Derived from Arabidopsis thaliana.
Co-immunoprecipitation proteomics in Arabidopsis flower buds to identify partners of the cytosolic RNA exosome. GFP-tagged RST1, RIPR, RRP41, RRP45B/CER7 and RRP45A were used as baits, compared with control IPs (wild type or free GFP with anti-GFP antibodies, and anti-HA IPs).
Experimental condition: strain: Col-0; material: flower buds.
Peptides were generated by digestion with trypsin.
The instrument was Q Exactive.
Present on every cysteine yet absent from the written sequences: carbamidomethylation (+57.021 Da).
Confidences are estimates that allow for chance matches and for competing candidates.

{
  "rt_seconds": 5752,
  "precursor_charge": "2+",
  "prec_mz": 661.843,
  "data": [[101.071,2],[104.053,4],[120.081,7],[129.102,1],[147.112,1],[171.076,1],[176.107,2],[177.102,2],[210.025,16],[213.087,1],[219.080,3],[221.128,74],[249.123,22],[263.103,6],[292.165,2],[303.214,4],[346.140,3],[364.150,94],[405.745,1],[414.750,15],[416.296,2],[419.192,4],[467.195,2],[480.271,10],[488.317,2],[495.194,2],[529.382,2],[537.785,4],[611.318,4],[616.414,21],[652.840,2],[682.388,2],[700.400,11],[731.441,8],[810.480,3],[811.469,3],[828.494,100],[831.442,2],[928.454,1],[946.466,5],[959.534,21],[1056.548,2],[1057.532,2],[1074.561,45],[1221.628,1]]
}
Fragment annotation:
828.494	y7
364.150	b3
221.128	a2
1074.561	y9
249.123	b2
959.534	y8
616.414	y5
414.750	y7^2
480.271	y8^2
731.441	y6
120.081	immonium F
263.103	int FD
537.785	y9^2
303.214	y2
611.318	y10^2
104.053	immonium M
811.469	y7-17
346.140	b3-18
810.480	y7-18
416.296	y3
529.382	y4
682.388	int PDSLIR
1056.548	y9-18
652.840	precursor-18^2
495.194	b4
1057.532	y9-17
467.195	a4
213.087	int PD
147.112	y1
405.745	y7-18^2
129.102	y1-18
1221.628	y10
Hits: {"TFDMPDSLIRK": 0.99}
Formula: C58H95N15O18S; Monoisotopic mass: 1321.6700 Da; Intensity explained: 90%; Cleavages seen: 10 of 10; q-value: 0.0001; Observed mass: 1321.671 Da